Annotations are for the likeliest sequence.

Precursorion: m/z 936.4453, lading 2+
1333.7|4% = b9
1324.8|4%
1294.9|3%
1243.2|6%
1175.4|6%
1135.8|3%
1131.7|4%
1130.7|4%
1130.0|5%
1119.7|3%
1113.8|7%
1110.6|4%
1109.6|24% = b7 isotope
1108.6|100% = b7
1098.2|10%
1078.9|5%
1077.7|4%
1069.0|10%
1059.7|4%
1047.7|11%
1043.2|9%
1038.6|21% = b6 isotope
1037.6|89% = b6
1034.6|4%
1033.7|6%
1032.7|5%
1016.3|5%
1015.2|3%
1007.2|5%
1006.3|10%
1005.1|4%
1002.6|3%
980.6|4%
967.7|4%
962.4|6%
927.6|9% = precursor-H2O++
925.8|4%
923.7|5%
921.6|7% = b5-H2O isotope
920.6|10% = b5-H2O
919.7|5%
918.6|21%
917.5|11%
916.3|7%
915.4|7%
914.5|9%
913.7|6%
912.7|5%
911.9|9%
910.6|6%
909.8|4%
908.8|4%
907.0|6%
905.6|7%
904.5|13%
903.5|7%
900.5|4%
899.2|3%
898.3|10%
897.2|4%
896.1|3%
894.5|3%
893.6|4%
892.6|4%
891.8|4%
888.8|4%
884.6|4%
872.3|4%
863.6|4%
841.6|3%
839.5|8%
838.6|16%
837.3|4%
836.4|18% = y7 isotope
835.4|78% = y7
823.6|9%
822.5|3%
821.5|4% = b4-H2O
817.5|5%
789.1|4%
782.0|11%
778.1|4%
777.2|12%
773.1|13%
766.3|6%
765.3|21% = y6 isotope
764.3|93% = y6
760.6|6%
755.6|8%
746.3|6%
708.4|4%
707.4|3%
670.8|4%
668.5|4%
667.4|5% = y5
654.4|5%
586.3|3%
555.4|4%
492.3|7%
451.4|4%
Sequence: (+304.21)-C(+57.02)IC(+57.02)TVVAPQQTMC(+57.02), 98%
Molecular formula: C70[13C]7H131N19[15N]2O24S4; Intensity explained: 49%; Backbone bonds with an ion: 4 of 12; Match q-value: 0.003; Species: Rattus norvegicus; Observed mass: 1870.876 Da; Cleavage: one end was not made by the enzyme; Stretches of unproven order: C1-V6, Q10-C13

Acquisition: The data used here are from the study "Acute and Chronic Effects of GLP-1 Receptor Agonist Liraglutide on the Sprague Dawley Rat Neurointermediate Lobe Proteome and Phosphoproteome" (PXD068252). Species sampled: Rattus norvegicus. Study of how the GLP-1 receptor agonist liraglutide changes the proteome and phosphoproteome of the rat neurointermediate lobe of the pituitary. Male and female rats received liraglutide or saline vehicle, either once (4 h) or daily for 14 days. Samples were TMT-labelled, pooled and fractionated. Recorded for this sample: material: neurointermediate lobe of pituitary; strain: Sprague Dawley; fraction: 12. Digestion: trypsin. The instrument in this experiment was Orbitrap Fusion Lumos; ions were fragmented by CID. Fragments were measured at unit resolution, so match them within 0.5 m/z.